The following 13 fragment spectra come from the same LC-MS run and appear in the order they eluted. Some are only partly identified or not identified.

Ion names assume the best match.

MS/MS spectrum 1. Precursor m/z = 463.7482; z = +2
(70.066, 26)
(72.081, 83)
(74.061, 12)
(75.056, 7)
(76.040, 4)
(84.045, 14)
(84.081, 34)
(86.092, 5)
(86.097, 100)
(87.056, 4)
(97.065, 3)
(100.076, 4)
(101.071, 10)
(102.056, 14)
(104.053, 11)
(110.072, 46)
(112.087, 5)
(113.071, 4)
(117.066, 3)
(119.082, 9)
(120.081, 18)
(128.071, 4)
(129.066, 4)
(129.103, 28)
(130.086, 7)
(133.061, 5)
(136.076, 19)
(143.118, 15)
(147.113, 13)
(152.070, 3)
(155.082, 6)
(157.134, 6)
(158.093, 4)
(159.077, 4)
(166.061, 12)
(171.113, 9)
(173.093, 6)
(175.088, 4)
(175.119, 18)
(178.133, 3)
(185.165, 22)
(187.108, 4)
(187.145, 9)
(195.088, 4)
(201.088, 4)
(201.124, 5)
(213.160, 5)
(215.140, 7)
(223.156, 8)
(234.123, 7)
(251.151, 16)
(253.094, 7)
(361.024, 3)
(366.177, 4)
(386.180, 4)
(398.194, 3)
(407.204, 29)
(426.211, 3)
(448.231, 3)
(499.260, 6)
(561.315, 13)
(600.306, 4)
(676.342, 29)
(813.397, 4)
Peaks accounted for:
175.119 → y1
448.231 → y3
561.315 → y4
676.342 → y5
813.397 → y6
407.204 → y6++
251.151 → b2
366.177 → b3
158.093 → y1-NH3
223.156 → a2
86.097 → immonium L/I
110.072 → immonium H
112.087 → immonium R-NH3
Peptide matches:
#1 LHDLW(+15.99)AR - leaning, 75%
Observed mass: 925.482 Da

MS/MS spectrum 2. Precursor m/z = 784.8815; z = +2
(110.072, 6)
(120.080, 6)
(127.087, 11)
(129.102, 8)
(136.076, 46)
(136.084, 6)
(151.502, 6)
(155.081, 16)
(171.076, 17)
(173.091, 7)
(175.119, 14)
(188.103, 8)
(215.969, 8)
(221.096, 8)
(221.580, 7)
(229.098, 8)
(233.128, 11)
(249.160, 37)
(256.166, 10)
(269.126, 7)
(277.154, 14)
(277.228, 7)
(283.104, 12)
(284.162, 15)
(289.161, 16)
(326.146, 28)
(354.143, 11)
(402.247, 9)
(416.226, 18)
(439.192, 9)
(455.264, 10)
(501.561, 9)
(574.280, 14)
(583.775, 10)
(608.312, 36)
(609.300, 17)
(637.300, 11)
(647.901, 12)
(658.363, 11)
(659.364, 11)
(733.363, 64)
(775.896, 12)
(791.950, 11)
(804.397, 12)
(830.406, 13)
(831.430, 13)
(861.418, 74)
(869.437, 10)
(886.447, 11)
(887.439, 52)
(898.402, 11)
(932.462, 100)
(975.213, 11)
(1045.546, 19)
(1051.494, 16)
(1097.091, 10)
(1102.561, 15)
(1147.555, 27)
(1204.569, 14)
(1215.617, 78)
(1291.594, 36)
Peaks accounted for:
175.119 → y1
289.161 → y3
402.247 → y4
658.363 → y6
830.406 → y8
887.439 → y9
1147.555 → y11
574.280 → y11++
1204.569 → y12
1291.594 → y13
277.154 → b2
869.437 → y9-H2O
637.300 → y13-H2O++
249.160 → a2
136.076 → immonium Y
659.364 → y6 iso1
Peptide matches:
#1 YLSGPYGGDQQLGGR at M+1 - confident, 99%
Calculated monoisotopic mass: 1566.7427 Da
Share of listed intensity explained: 29%
Backbone bonds with an ion: 9 of 14
Observed mass: 1567.748 Da (M+1 peak)
Stretches of unproven order: Y1-L2, P5-Y6, G8-D9

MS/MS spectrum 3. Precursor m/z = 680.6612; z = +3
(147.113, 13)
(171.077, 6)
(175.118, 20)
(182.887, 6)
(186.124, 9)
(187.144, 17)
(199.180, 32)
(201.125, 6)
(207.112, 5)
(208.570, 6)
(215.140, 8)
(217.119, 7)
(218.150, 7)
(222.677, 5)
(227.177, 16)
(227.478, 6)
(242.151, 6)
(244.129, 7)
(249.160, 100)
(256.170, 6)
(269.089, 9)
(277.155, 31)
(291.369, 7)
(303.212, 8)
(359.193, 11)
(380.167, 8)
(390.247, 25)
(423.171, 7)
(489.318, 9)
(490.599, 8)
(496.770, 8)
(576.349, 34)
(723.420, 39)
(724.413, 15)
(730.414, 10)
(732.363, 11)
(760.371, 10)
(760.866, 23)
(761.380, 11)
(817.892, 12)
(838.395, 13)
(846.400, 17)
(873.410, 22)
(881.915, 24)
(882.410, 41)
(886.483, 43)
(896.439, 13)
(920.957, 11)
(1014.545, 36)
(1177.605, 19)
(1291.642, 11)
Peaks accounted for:
175.118 → y1
303.212 → y2
390.247 → y3
489.318 → y4
576.349 → y5
723.420 → y6
886.483 → y7
1014.545 → y8
1177.605 → y9
1291.642 → y10
760.371 → y13++
817.892 → y14++
846.400 → y15++
881.915 → y16++
277.155 → b2
873.410 → y16-NH3++
249.160 → a2
242.151 → internal-IAG
882.410 → y16++ iso1
Peptide matches:
#1 YIAGN(+0.98)GGNNYQYFSVSKR at M+1 - tentative, 50%
#2 YIAGNGGN(+0.98)NYQYFSVSKR at M+1 - doubtful, 30%
#3 YIAGNGGNN(+0.98)YQYFSVSKR at M+1 - doubtful, 5%
Observed mass: 2038.962 Da (M+1 peak)

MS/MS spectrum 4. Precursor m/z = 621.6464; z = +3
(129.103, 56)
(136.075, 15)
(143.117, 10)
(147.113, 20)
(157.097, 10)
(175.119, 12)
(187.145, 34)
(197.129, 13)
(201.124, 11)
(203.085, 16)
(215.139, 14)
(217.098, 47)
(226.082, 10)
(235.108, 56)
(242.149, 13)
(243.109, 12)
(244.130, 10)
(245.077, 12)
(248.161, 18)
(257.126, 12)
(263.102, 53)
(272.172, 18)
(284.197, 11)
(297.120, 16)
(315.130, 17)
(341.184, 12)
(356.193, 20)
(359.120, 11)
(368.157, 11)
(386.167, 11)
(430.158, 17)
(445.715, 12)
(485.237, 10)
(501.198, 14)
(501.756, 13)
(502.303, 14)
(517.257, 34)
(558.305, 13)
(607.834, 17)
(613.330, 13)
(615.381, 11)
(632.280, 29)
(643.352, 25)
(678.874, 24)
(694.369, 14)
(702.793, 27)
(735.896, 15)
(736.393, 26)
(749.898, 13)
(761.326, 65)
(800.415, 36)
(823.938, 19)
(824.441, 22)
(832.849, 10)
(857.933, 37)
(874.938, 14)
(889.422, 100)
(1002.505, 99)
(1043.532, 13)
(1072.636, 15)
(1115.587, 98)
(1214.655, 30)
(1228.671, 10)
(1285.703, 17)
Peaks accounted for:
175.119 → y1
272.172 → y2
517.257 → y4
632.280 → y5
761.326 → y6
889.422 → y7
1002.505 → y8
501.756 → y8++
1115.587 → y9
558.305 → y9++
1214.655 → y10
607.834 → y10++
1285.703 → y11
643.352 → y11++
678.874 → y12++
735.896 → y13++
800.415 → y14++
857.933 → y15++
263.102 → b2
235.108 → a2
242.149 → internal-AAV
245.077 → internal-DE
257.126 → internal-NAA
284.197 → internal-AVI
297.120 → internal-ENA-H2O
315.130 → internal-ENA
356.193 → internal-NAAV
359.120 → internal-DEN
386.167 → internal-ENAA
430.158 → internal-DENA
736.393 → y13++ iso1
Peptide matches:
#1 FDENAAVIIKEDMNPR at M+1 - confident, 99%
Calculated monoisotopic mass: 1860.9040 Da
Share of listed intensity explained: 64%
Backbone bonds with an ion: 14 of 15
Observed mass: 1861.917 Da (M+1 peak)
Stretches of unproven order: M13-N14

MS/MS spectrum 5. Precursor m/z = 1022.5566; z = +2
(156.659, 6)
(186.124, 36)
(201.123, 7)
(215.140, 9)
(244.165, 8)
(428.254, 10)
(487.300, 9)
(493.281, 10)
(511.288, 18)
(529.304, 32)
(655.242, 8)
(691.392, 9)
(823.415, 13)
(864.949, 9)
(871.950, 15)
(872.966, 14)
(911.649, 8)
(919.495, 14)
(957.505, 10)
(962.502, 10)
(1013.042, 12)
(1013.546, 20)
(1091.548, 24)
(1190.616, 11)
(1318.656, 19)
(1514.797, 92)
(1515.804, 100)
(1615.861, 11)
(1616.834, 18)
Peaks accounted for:
487.300 → y4
691.392 → y6
962.502 → y9
1091.548 → y10
1190.616 → y11
1318.656 → y12
1514.797 → y14
1615.861 → y15
428.254 → b4
529.304 → b5
511.288 → b5-H2O
215.140 → a2
1013.042 → prec-H2O++
1013.546 → prec-NH3++
186.124 → internal-GK
1515.804 → y14 iso1
Peptide matches:
#1 EIGKTPVQVEEAAGFVVNR at M+1 - fairly confident, 90%
Calculated monoisotopic mass: 2042.0797 Da
Share of listed intensity explained: 75%
Backbone bonds with an ion: 8 of 18
Observed mass: 2043.099 Da (M+1 peak)
Stretches of unproven order: E1-K4, P6-V7, E11-A13, G14-F15, V16-R19

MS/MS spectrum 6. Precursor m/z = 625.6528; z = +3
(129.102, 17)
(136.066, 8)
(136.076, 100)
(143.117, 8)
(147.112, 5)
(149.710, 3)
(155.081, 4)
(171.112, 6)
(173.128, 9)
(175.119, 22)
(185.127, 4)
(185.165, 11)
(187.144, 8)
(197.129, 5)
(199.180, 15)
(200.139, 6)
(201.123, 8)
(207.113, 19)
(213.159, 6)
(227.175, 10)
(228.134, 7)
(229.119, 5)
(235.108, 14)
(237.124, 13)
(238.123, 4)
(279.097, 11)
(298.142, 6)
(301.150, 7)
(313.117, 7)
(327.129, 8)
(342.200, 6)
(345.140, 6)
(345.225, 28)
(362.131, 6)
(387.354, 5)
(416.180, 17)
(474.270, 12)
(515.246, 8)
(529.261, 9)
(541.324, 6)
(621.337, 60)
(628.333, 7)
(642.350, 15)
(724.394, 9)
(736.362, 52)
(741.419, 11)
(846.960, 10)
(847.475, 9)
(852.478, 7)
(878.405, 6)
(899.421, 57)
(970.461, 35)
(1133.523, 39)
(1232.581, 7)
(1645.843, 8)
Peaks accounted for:
175.119 → y1
345.225 → y3
474.270 → y4
621.337 → y5
736.362 → y6
899.421 → y7
970.461 → y8
1133.523 → y9
1232.581 → y10
227.175 → b2
342.200 → b3
642.350 → b6
741.419 → b7
724.394 → b7-NH3
199.180 → a2
143.117 → internal-AV-CO
171.112 → internal-AV
201.123 → internal-ID-CO
207.113 → internal-YA-CO
229.119 → internal-ID
235.108 → internal-YA
279.097 → internal-YD
301.150 → internal-TQA
327.129 → internal-DTQ-H2O
345.140 → internal-DTQ
416.180 → internal-DTQA
136.076 → immonium Y
Peptide matches:
#1 LIDTQAVYAYDFEGIR at M+1 - confident, 99%
Calculated monoisotopic mass: 1872.9258 Da
Share of listed intensity explained: 74%
Backbone bonds with an ion: 11 of 15
Observed mass: 1873.937 Da (M+1 peak)
Stretches of unproven order: T4-A6, G14-I15

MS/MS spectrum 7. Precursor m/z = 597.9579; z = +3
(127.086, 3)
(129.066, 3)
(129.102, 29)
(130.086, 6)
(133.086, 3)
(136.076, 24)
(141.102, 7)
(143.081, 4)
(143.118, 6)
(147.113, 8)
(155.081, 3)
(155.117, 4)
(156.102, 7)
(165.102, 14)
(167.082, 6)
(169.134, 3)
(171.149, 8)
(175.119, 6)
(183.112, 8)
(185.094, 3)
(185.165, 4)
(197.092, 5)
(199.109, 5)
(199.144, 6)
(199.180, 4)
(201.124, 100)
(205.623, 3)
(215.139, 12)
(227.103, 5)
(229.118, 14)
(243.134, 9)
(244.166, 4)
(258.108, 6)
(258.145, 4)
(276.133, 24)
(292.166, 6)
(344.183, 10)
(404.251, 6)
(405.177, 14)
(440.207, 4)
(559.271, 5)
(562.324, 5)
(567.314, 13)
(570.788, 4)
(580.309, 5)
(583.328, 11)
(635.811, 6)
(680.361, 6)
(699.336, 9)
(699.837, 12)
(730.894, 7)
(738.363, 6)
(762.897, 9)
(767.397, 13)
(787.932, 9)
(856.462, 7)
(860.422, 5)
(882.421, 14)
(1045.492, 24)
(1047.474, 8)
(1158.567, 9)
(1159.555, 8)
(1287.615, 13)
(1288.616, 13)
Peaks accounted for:
147.113 → y1
404.251 → y3
567.314 → y4
767.397 → y6
882.421 → y7
1045.492 → y8
1158.567 → y9
1287.615 → y10
229.118 → b2
129.102 → y1-H2O
130.086 → y1-NH3
258.145 → y2-H2O
570.788 → y9-H2O++
699.336 → y11-H2O++
201.124 → a2
215.139 → internal-EI-CO
243.134 → internal-EI
258.108 → internal-QE
276.133 → internal-FQ
292.166 → internal-YK
405.177 → internal-FQE
136.076 → immonium Y
699.837 → y11-H2O++ iso1
1288.616 → y10 iso1
Peptide matches:
#1 DIFQEIYDAEYKEK at M+1 - confident, 99%
Calculated monoisotopic mass: 1789.8410 Da
Share of listed intensity explained: 62%
Backbone bonds with an ion: 9 of 13
Observed mass: 1790.852 Da (M+1 peak)
Stretches of unproven order: D1-I2, F3-Q4, A9-E10, K12-E13

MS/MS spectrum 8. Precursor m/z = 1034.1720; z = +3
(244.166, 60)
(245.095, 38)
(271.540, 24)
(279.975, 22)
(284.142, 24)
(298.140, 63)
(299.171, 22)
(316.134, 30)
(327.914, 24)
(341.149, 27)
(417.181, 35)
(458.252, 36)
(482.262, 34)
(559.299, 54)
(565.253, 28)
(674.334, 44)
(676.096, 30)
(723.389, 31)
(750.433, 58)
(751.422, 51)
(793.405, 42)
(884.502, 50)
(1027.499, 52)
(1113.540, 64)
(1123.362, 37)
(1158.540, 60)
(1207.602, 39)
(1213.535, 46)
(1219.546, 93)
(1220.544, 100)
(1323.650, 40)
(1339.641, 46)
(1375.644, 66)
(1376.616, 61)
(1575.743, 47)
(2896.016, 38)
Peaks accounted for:
458.252 → y3
559.299 → y4
674.334 → y5
1219.546 → y10
1375.644 → y12
1575.743 → y14
750.433 → b6
1113.540 → b9
1339.641 → b11
1027.499 → prec-H2O+++
1220.544 → y10 iso1
Peptide matches:
#1 KFFDIVSEM(+15.99)PEAISLGVGEPDFDTPWR at M+2 - fairly confident, 90%
Calculated monoisotopic mass: 3097.4743 Da
Share of listed intensity explained: 41%
Backbone bonds with an ion: 9 of 26
Observed mass: 3099.494 Da (M+2 peak)
Stretches of unproven order: K1-V6, S7-M9, P10-E11, A12-I13, S14-L15, G16-V17, G18-F22, P25-R27

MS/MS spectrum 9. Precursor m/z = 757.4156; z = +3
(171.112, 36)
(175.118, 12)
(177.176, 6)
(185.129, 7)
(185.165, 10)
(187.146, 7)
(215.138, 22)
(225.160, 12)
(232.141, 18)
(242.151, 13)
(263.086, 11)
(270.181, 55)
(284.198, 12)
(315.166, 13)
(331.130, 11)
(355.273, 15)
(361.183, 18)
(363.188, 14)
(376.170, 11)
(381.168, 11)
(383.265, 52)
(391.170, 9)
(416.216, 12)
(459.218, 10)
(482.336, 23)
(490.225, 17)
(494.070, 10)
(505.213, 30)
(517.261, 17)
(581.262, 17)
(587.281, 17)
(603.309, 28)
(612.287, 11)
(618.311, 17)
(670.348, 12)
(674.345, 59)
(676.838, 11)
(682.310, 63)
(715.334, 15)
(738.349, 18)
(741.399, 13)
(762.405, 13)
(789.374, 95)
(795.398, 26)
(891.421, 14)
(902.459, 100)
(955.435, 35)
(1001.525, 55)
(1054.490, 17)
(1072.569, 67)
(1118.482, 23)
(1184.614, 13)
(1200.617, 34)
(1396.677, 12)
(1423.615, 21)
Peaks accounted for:
175.118 → y1
232.141 → y2
361.183 → y3
490.225 → y4
603.309 → y5
674.345 → y6
789.374 → y7
902.459 → y8
1001.525 → y9
1072.569 → y10
1200.617 → y11
171.112 → b2
270.181 → b3
383.265 → b4
482.336 → b5
355.273 → a4
185.129 → internal-AI
242.151 → internal-LQ
284.198 → internal-AVL
Peptide matches:
#1 VAVLVSGGGTNLQAVIDAIEEGR at M+2 - confident, 98%
Calculated monoisotopic mass: 2267.2121 Da
Share of listed intensity explained: 55%
Backbone bonds with an ion: 15 of 22
Observed mass: 2269.225 Da (M+2 peak)
Stretches of unproven order: V1-A2, S6-L12

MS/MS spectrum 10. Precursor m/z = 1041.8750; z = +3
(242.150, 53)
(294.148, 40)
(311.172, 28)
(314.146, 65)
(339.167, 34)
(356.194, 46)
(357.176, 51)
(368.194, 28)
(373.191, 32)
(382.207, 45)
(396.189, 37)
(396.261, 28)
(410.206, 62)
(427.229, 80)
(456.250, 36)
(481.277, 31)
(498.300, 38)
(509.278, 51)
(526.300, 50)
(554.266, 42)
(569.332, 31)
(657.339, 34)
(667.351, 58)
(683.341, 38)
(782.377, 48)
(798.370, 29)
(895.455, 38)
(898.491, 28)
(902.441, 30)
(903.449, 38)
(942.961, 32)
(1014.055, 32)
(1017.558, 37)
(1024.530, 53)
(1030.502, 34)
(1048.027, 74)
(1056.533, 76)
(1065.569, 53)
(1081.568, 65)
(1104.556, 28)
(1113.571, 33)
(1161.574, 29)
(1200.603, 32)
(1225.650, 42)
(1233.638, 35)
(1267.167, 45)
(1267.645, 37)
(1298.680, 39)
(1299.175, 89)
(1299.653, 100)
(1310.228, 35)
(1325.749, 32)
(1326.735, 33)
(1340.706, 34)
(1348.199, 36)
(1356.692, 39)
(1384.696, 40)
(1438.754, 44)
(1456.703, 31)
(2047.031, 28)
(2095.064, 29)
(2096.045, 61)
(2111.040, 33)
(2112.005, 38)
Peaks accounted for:
554.266 → y4
667.351 → y5
782.377 → y6
895.455 → y7
1065.569 → y9
1340.706 → y11
942.961 → y16++
2095.064 → y18
1048.027 → y18++
1104.556 → y19++
1348.199 → y23++
242.150 → b3
356.194 → b4
427.229 → b5
526.300 → b6
339.167 → b4-NH3
410.206 → b5-NH3
509.278 → b6-NH3
2096.045 → b20-H2O
314.146 → internal-GANA
396.261 → internal-PIGK
Peptide matches:
#1 LGANAVM(+15.99)IQLPIGKEDDFQGIIDLFEMK at M+2 - tentative, 50%
#2 LGANAVMIQLP(+15.99)IGKEDDFQGIIDLFEMK at M+2 - doubtful, 35%
Observed mass: 3122.603 Da (M+2 peak)

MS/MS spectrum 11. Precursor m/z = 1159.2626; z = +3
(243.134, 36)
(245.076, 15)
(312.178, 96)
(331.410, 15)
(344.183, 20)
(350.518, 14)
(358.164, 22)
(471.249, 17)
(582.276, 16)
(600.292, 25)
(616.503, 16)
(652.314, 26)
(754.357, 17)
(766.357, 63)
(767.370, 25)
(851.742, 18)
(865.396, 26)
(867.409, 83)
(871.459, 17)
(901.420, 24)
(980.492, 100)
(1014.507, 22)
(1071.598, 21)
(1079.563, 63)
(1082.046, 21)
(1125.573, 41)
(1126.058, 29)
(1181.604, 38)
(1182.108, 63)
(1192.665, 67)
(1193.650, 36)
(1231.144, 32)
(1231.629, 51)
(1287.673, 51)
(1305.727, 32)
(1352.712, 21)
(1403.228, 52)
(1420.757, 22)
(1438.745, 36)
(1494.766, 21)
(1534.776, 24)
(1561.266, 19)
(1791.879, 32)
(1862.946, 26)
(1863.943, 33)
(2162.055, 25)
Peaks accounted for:
312.178 → y2
652.314 → y6
766.357 → y8
867.409 → y9
980.492 → y10
1079.563 → y11
1192.665 → y12
1305.727 → y13
1420.757 → y14
1863.943 → y18
1082.046 → y21++
1125.573 → y22++
1182.108 → y23++
1231.629 → y24++
1352.712 → y26++
1403.228 → y27++
1438.745 → y28++
243.134 → b2
471.249 → b4
600.292 → b5
901.420 → b8
1014.507 → b9
1494.766 → y29-NH3++
582.276 → b5-H2O
754.357 → b7-H2O
245.076 → internal-DE
344.183 → internal-TEI
358.164 → internal-LDE
Peptide matches:
#1 ELLDEATEIVLSADLAQEN(+0.98)DILVLTGGGPADHR - tentative, 50%
#2 ELLDEATEIVLSADLAQ(+0.98)ENDILVLTGGGPADHR - doubtful, 30%
#3 ELLDEATEIVLSADLAQENDILVLTGGGPADHR at M+1 - doubtful, 10%
Observed mass: 3474.766 Da

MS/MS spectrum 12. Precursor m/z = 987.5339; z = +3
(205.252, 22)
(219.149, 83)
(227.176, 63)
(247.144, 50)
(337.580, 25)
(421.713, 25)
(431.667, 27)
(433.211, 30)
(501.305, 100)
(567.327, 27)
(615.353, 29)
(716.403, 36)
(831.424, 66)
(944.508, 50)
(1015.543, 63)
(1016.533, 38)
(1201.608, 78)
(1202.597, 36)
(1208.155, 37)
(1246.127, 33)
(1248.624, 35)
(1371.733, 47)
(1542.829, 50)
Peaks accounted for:
501.305 → y5
615.353 → y6
716.403 → y7
831.424 → y8
944.508 → y9
1015.543 → y10
1201.608 → y12
1371.733 → y14
247.144 → b2
433.211 → b4
219.149 → a2
Peptide matches:
#1 FVEGIFTIFGHGIAVGLGEALDTNPGSLK at M+1 - fairly confident, 90%
Calculated monoisotopic mass: 2958.5491 Da
Share of listed intensity explained: 60%
Backbone bonds with an ion: 10 of 28
Observed mass: 2959.580 Da (M+1 peak)
Stretches of unproven order: F1-V2, E3-G4, I5-V15, G16-L17, G18-E19, P25-K29

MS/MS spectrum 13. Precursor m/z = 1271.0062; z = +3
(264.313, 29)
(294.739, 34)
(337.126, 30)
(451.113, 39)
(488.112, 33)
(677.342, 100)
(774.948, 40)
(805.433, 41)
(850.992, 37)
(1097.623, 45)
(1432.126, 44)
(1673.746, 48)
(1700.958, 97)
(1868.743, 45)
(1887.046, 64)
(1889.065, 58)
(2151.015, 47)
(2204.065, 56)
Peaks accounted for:
677.342 → y6
805.433 → y7
1700.958 → y16
850.992 → y16++
1887.046 → y17
Peptide matches:
#1 ISYSGGADAYNIAEIVGAGIWPVTVATTLLKPGGYQR at M+2 - tentative, 55%
Observed mass: 3809.997 Da (M+2 peak)

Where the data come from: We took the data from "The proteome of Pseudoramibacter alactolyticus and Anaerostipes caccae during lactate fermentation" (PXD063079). Species in the dataset: Anaerostipes caccae and Pseudoramibacter alactolyticus. The sample: material: cells; time: mid-exponential phase. The protease used was trypsin. Instrument used: Q Exactive. Fragmentation used: HCD.